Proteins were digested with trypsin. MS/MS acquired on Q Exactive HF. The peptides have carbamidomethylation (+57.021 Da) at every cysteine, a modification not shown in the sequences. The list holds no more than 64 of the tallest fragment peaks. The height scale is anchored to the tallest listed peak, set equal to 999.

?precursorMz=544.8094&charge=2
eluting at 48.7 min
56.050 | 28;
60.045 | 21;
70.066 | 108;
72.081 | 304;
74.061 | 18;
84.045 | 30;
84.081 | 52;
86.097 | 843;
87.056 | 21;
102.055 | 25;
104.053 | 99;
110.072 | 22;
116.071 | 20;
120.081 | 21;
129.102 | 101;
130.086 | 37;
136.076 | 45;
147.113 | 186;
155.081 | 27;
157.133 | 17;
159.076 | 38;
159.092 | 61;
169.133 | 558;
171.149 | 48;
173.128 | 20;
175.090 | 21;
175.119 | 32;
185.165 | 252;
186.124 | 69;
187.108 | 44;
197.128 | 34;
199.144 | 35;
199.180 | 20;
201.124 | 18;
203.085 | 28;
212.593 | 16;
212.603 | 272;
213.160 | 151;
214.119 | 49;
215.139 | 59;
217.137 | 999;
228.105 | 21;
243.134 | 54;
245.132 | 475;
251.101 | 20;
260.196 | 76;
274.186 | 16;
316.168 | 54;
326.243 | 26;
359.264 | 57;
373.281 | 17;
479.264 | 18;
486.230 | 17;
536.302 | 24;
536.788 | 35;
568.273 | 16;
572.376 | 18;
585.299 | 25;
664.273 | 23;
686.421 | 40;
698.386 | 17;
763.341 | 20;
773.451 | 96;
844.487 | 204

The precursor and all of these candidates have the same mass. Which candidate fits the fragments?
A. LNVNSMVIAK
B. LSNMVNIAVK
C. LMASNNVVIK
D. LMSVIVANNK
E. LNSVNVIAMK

Answer: C
Matched b and y ion counts: 1 for A, 2 for B, 9 for C, 3 for D and 1 for E.

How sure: almost certain, 99%
Peak identities: [(147.113, "y1 +K"), (260.196, "y2 +I"), (359.264, "y3 +V"), (572.376, "y5 +NV"), (686.421, "y6 +N"), (773.451, "y7 +S"), (844.487, "y8 +A"), (245.132, "b2 +LM"), (316.168, "b3 +A"), (129.102, "y1-H2O"), (130.086, "y1-NH3"), (479.264, "y9-H2O++"), (217.137, "a2"), (159.076, "internal-AS"), (171.149, "internal-VV-CO"), (175.090, "internal-MA-CO"), (185.165, "internal-VI-CO"), (186.124, "internal-NV-CO"), (199.144, "internal-VV"), (203.085, "internal-MA"), (213.160, "internal-VI"), (214.119, "internal-NV"), (60.045, "imm S"), (72.081, "imm V"), (84.081, "imm K-NH3"), (86.097, "imm L/I"), (87.056, "imm N"), (104.053, "imm M")]